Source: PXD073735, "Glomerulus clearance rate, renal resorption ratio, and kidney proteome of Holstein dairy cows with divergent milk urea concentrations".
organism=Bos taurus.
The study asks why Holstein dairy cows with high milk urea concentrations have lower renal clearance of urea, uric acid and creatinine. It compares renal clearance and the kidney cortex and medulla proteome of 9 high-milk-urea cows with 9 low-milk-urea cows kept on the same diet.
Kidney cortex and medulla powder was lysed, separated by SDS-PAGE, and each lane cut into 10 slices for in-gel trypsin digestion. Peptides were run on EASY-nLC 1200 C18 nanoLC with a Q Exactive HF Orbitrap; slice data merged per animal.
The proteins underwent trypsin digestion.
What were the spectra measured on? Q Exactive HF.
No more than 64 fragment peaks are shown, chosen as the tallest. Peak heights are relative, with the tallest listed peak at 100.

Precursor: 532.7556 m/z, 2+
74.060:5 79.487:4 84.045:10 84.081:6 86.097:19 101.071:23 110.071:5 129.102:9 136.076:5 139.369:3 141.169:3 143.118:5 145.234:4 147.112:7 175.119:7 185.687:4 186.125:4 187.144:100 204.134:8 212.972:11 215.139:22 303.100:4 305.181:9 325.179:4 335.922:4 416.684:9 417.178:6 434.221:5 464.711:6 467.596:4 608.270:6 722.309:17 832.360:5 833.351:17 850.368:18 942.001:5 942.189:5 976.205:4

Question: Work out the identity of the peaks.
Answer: 147.112 (y(1) +K) | 204.134 (y(2) +G) | 305.181 (y(3) +T) | 434.221 (y(4) +E) | 608.270 (y(5) +C[Propionamide]) | 722.309 (y(6) +N) | 850.368 (y(7) +Q) | 215.139 (b(2) +TL) | 129.102 (y(1)-H2O) | 186.125 (y(2)-H2O) | 832.360 (y(7)-H2O) | 833.351 (y(7)-NH3) | 416.684 (y(7)-H2O++) | 417.178 (y(7)-NH3++) | 74.060 (a(1)) | 187.144 (a(2)) | 84.045 (Imm-E-H2O) | 84.081 (Imm-K-NH3) | 86.097 (Imm-L/I) | 101.071 (Imm-Q)

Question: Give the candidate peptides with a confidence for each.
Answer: TLQNC[Propionamide]ETGK
Est. probability: 99%

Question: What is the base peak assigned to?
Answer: m/z 187.144 is a(2): the first 2 residues (TL), charge 1+, minus CO.